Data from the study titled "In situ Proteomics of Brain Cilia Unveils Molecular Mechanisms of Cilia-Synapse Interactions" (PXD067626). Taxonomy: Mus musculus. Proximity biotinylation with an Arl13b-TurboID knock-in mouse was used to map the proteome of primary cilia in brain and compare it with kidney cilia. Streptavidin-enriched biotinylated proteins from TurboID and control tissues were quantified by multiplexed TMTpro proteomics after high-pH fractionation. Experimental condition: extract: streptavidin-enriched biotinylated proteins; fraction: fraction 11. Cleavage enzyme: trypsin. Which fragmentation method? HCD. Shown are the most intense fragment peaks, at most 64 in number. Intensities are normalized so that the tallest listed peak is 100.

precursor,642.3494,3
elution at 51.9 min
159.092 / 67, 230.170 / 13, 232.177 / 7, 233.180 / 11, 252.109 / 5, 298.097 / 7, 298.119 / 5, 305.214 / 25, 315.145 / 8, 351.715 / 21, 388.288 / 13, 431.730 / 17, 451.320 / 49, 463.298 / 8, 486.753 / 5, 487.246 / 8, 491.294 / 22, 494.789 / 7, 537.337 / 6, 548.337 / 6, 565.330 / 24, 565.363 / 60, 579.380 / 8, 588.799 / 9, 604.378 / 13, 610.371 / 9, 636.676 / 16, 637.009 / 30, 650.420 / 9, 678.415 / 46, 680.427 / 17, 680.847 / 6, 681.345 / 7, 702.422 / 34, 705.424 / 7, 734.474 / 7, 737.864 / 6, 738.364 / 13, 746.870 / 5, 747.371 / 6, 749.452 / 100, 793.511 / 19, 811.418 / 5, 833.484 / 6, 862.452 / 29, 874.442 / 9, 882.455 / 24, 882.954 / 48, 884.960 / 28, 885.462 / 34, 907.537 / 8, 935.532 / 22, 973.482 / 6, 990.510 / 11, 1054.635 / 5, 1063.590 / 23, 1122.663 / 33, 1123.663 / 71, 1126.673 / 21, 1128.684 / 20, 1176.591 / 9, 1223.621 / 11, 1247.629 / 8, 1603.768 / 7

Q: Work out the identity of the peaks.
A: imm W = 159.09, HN internal = 252.11, C[Carbamidomethyl]H internal = 298.10, cleaved tag = 305.21, WQ internal = 315.15, y3^2+ = 351.72, y4^2+ = 431.73, y1 = 451.32, y5-NH3^2+ = 487.25, a2 = 537.34, y2-NH3 = 548.34, b2 = 565.33, y2 = 565.36, y6^2+ = 588.80, parent-NH3^3+ = 636.68, parent-NH3^3+ iso1 = 637.01, a3 = 650.42, b3 = 678.42, b8^2+ = 680.85, b8^2+ iso1 = 681.35, y3 = 702.42, b9^2+ = 737.86, b4 = 749.45, y4 = 862.45, a5 = 907.54, b5 = 935.53, y5-NH3 = 973.48, y5 = 990.51, b6 = 1063.59, y6 = 1176.59, b7 = 1223.62, y7 = 1247.63

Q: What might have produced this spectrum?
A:
* [TMTpro]-PYLAWQC[Carbamidomethyl]HNK[TMTpro] - 99%

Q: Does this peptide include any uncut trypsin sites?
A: Count: 0.

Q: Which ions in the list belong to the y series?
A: y1, y2, y3, y4, y5, y6 and y7.